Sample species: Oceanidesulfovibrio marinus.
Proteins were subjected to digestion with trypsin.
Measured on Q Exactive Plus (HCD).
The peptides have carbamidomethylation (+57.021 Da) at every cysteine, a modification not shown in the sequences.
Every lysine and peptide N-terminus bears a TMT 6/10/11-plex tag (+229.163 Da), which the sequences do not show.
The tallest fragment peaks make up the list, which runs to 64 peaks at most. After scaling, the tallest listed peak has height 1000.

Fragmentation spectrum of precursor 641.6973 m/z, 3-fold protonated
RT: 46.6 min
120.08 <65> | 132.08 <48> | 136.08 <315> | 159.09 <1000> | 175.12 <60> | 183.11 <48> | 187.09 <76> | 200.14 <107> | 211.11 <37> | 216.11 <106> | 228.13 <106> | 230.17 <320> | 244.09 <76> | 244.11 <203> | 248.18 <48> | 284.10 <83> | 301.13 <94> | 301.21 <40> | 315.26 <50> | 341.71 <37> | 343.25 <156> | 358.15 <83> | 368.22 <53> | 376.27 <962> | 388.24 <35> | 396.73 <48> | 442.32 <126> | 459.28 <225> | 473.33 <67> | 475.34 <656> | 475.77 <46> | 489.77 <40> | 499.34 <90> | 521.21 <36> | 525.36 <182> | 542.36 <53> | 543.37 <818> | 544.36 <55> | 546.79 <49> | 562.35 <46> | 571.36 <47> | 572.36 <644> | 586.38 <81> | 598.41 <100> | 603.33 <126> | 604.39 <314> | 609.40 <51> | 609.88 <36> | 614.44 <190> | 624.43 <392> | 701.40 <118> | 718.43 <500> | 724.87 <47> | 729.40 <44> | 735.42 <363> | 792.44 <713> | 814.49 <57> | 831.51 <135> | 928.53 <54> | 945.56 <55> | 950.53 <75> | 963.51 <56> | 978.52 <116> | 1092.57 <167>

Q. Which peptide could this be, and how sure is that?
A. ASAIYGWNLNEVK
Confidence: 99%

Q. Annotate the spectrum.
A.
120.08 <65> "none" | 132.08 <48> "none" | 136.08 <315> "immonium Y" | 159.09 <1000> "immonium W" | 175.12 <60> "none" | 183.11 <48> "none" | 187.09 <76> "none" | 200.14 <107> "internal NL-CO" | 211.11 <37> "none" | 216.11 <106> "internal GW-CO" | 228.13 <106> "internal NL" | 230.17 <320> "intact tag" | 244.09 <76> "internal NE" | 244.11 <203> "internal GW" | 248.18 <48> "none" | 284.10 <83> "none" | 301.13 <94> "internal WN" | 301.21 <40> "b1+" | 315.26 <50> "none" | 341.71 <37> "none" | 343.25 <156> "none" | 358.15 <83> "internal GWN" | 368.22 <53> "none" | 376.27 <962> "y1+" | 388.24 <35> "b2+" | 396.73 <48> "none" | 442.32 <126> "none" | 459.28 <225> "b3+" | 473.33 <67> "none" | 475.34 <656> "y2+" | 475.77 <46> "none" | 489.77 <40> "none" | 499.34 <90> "none" | 521.21 <36> "internal YGWN" | 525.36 <182> "none" | 542.36 <53> "none" | 543.37 <818> "none" | 544.36 <55> "a4+" | 546.79 <49> "none" | 562.35 <46> "none" | 571.36 <47> "none" | 572.36 <644> "b4+" | 586.38 <81> "y3-H2O+" | 598.41 <100> "none" | 603.33 <126> "none" | 604.39 <314> "y3+" | 609.40 <51> "none" | 609.88 <36> "none" | 614.44 <190> "none" | 624.43 <392> "none" | 701.40 <118> "y4-NH3+" | 718.43 <500> "y4+" | 724.87 <47> "none" | 729.40 <44> "none" | 735.42 <363> "b5+" | 792.44 <713> "b6+" | 814.49 <57> "y5-NH3+" | 831.51 <135> "y5+" | 928.53 <54> "y6-NH3+" | 945.56 <55> "y6+" | 950.53 <75> "a7+" | 963.51 <56> "none" | 978.52 <116> "b7+" | 1092.57 <167> "b8+"

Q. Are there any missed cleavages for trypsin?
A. No.

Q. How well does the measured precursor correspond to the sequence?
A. The m/z calculates to 641.6962, so the error is +1.7 ppm.

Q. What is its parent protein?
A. Uncharacterized protein (E8L03_15345, A0ABX6NI07), residues 115 to 127.